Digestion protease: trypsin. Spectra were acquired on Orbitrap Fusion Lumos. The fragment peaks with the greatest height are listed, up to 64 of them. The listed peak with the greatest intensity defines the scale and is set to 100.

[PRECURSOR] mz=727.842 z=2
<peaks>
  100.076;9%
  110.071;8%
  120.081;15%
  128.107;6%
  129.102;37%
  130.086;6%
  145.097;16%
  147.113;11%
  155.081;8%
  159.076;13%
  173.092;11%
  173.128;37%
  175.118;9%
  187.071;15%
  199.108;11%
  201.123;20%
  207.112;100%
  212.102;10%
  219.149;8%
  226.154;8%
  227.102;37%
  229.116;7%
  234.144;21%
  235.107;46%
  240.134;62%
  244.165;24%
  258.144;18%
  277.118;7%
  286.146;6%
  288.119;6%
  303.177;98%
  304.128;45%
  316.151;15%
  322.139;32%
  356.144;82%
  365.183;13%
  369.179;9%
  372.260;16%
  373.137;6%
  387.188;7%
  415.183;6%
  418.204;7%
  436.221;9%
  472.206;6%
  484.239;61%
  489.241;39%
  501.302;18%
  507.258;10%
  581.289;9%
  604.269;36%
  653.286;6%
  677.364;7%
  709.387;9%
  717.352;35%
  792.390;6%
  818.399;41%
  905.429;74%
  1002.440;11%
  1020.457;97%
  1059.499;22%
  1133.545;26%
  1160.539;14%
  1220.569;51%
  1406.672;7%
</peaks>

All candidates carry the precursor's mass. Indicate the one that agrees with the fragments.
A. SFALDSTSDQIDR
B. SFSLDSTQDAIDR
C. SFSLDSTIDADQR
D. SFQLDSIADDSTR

C, that is, SFSLDSTIDADQR. Matches among the b and y ions: 3 for A, 9 for B, 13 for C and 3 for D.

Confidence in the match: very strong
Peak labels: 207.11: a2, 303.18: y2, 1020.46: y9, 905.43: y8, 1220.57: y11, 235.11: b2, 304.13: b3-18, 818.40: y7, 489.24: y4, 173.13: int. SL-28, 604.27: y5, 717.35: y6, 322.14: b3, 1133.55: y10, 201.12: int. SL, 120.08: immonium F, 187.07: int. DA, 316.15: int. SLD, 159.08: int. DA-28, 1002.44: y9-18, 175.12: y1, 418.20: y3, 229.12: int. LD, 415.18: int. IDAD